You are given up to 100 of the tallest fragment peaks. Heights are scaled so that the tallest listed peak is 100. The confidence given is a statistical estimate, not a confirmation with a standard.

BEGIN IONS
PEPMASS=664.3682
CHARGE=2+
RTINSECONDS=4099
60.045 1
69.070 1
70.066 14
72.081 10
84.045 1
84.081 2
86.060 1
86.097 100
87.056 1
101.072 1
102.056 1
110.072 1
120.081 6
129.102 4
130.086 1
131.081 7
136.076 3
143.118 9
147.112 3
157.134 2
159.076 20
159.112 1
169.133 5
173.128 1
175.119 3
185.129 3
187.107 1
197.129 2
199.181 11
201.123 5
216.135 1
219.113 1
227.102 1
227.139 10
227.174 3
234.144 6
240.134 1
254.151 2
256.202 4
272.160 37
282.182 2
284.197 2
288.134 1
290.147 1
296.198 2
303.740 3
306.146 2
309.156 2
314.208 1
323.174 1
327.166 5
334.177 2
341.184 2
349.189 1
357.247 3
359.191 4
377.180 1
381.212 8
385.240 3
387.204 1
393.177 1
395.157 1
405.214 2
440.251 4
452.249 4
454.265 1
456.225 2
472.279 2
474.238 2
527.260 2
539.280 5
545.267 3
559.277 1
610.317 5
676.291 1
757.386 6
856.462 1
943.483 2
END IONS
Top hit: SALISVFASAFSK (prob. 0.99)
Formula: C62H98N14O18
Theoretical neutral mass: 1326.7184 Da
Explained intensity: 74%
Backbone bonds with an ion: 11 of 12
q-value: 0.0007
Source protein: Sugar specific permease (FTRO_0013520, A0A3F3GXD2)
Residues: 104-116
Protein's organism: Fructobacillus tropaeoli
Order taken from the database: S1-A2
Ions assigned: 60.045 = a1; 72.081 = Imm-V; 84.081 = Imm-K-NH3; 86.097 = Imm-L/I; 120.081 = Imm-F; 129.102 = y1-H2O; 130.086 = y1-NH3; 131.081 = a2; 147.112 = y1; 157.134 = internal-AL-CO; 159.076 = b2; 159.112 = internal-SV-CO; 173.128 = internal-IS-CO; 185.129 = internal-AL; 187.107 = internal-SV; 199.181 = internal-LI-CO; 201.123 = internal-IS; 216.135 = y2-H2O; 219.113 = internal-FA; 227.174 = internal-LI; 234.144 = y2; 254.151 = b3-H2O; 272.160 = b3; 288.134 = internal-FAS-H2O; 296.198 = internal-LIS-H2O; 306.146 = internal-FAS; 314.208 = internal-LIS; 334.177 = internal-SVF; 357.247 = a4; 377.180 = internal-FASA; 381.212 = y3; 385.240 = b4; 393.177 = internal-SAFS; 405.214 = internal-SVFA; 452.249 = y4; 454.265 = b5-H2O; 472.279 = b5; 539.280 = y5; 610.317 = y6; 757.386 = y7; 943.483 = y9

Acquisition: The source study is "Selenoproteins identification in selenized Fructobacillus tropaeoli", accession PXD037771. Source organism: Fructobacillus tropaeoli. Conditions of this sample: strain: CRL 2034; material: cell-free extract; medium: MRSf; time: 24 h growth; extract: size-exclusion chromatography selenium peak fraction, trypsin digest. The digesting enzyme was trypsin. Which instrument and fragmentation? Q Exactive HF and HCD.